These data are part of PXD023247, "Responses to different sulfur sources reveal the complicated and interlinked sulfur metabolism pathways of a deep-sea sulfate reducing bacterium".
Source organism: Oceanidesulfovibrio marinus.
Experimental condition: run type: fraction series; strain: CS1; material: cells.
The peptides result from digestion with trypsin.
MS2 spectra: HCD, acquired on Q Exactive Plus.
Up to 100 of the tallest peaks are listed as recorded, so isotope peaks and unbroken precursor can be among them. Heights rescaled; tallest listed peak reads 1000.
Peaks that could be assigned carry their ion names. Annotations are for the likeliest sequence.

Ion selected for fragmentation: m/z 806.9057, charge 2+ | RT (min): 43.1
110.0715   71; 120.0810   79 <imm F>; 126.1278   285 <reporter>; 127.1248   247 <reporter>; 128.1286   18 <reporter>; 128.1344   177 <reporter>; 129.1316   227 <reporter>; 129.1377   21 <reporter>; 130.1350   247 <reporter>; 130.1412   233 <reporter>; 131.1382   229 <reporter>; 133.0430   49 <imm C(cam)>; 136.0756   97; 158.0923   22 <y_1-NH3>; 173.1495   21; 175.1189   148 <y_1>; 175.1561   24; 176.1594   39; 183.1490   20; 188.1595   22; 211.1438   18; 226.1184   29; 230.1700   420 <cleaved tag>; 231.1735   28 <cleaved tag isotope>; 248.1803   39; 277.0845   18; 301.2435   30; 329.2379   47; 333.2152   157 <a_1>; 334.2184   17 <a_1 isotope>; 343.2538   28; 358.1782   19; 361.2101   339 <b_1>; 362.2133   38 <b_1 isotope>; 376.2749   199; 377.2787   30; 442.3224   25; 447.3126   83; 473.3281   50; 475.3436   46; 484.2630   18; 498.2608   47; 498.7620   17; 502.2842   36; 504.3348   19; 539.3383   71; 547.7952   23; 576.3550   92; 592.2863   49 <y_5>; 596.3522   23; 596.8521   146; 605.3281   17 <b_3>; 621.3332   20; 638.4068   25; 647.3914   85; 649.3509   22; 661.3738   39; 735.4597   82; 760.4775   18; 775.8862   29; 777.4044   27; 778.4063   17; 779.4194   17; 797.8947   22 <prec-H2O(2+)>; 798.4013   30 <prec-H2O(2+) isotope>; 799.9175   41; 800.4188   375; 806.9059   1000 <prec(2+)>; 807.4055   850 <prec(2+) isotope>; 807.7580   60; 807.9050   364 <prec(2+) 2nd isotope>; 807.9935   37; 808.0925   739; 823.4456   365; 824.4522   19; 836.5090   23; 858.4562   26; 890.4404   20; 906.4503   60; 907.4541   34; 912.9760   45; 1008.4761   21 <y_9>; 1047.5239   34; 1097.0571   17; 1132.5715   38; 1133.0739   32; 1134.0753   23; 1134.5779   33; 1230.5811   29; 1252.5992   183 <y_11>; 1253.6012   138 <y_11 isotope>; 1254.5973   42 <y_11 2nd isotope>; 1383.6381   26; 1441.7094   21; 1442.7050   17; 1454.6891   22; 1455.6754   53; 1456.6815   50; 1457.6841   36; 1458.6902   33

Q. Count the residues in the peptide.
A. Residues: 12.

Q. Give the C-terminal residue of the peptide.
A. Arginine, R.

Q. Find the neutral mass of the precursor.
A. 1611.797 Da, which is the difference m/z − 1.00728 multiplied by 2.

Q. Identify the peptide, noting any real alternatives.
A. [TMT6plex]-MPFSLSEGC[Carbamidomethyl]SLR (99%)

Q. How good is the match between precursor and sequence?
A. The mass error is +1.0 ppm, as the calculated m/z is 806.9049.

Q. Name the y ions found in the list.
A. y1, y5, y9 and y11.

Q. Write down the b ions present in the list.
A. b1 and b3.

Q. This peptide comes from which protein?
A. Cardiolipin synthase (cls, A0A6P1ZC37), residues 70 to 81; the same sequence is also encoded elsewhere (other genes: 1).